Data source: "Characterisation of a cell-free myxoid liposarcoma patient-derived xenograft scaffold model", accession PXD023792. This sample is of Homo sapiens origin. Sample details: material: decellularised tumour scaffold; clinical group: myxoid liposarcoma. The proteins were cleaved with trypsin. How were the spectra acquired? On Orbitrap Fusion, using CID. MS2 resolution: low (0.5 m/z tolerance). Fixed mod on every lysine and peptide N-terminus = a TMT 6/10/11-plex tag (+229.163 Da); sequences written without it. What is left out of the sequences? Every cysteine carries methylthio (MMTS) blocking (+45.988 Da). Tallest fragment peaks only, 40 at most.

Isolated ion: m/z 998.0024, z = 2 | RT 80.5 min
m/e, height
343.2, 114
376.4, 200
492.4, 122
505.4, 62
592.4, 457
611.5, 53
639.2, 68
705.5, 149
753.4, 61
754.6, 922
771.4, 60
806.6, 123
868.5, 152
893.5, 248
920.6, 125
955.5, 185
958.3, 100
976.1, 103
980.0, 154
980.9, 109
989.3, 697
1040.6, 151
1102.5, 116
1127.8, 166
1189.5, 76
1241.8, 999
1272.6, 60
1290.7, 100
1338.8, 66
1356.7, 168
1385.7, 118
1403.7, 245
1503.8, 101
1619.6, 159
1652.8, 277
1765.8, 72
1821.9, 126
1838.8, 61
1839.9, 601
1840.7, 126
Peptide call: LCFDNSFSTISEK [0.99]
Molecular formula: C82[13C]8H141N17[15N]2O27S2
Theoretical neutral mass: 1993.9895 Da
Precursor mass error: +0.4 ppm
Share of listed intensity explained: 79%
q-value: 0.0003
Source protein: Transmembrane emp24 domain-containing protein 1 (TMED1, Q13445)
Species: Homo sapiens
Observed mass: 1993.990 Da
Order not shown by the fragments: none
What each peak is: 376.4: y1+ +K; 505.4: y2+ +E; 592.4: y3+ +S; 705.5: y4+ +I; 806.6: y5+ +T; 893.5: y6+ +S; 1040.6: y7+ +F; 1127.8: y8+ +S; 1241.8: y9+ +N; 1356.7: y10+ +D; 1503.8: y11+ +F; 1652.8: y12+ +C; 343.2: b1+ +L; 492.4: b2+ +C; 639.2: b3+ +F; 754.6: b4+ +D; 868.5: b5+ +N; 955.5: b6+ +S; 1102.5: b7+ +F; 1189.5: b8+ +S; 1290.7: b9+ +T; 1403.7: b10+ +I; 1619.6: b12+ +SE; 1338.8: y10-H2O+; 1272.6: b9-H2O+; 1385.7: b10-H2O+; 611.5: a3+; 989.3: precursor-H2O++